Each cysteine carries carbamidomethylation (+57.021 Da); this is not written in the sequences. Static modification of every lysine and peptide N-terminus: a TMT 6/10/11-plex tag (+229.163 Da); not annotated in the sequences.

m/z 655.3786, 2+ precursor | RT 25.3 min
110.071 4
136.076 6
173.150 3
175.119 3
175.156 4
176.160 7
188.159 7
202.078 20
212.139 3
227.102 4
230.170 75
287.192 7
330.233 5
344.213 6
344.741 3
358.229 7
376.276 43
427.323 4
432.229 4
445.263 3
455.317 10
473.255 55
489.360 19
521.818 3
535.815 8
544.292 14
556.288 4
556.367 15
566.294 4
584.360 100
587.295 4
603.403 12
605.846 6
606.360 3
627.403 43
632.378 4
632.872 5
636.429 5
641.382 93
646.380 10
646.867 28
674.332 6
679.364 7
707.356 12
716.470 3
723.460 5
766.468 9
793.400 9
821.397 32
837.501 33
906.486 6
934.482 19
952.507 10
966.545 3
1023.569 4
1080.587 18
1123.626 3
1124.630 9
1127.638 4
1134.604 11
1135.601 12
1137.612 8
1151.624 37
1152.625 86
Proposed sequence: GADAYNLK
Confidence: secure, 99%
Modifications: only the fixed ones
Chemical formula: C53[13C]8H98N12[15N]2O17
Explained intensity: 41%
Protein match: OmpA family protein (EU348_11990, A0A411DNB2)
Location: 401-408
Measured neutral mass: 1308.743 Da
Residues whose order the peaks leave open: none
Interpreted peaks: 376.276: y(1); 489.360: y(2); 603.403: y(3); 766.468: y(4); 837.501: y(5); 1023.569: y(7); 287.192: b(1); 358.229: b(2); 473.255: b(3); 544.292: b(4); 707.356: b(5); 821.397: b(6); 934.482: b(7); 330.233: a(2); 445.263: a(3); 679.364: a(5); 793.400: a(6); 906.486: a(7); 646.380: precursor-H2O++; 646.867: precursor-NH3++; 136.076: immonium Y; 230.170: tag ion

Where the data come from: Species: Chryseobacterium sp. P567. Digestion was done with trypsin. MS2 spectra: HCD, acquired on Orbitrap Exploris 480.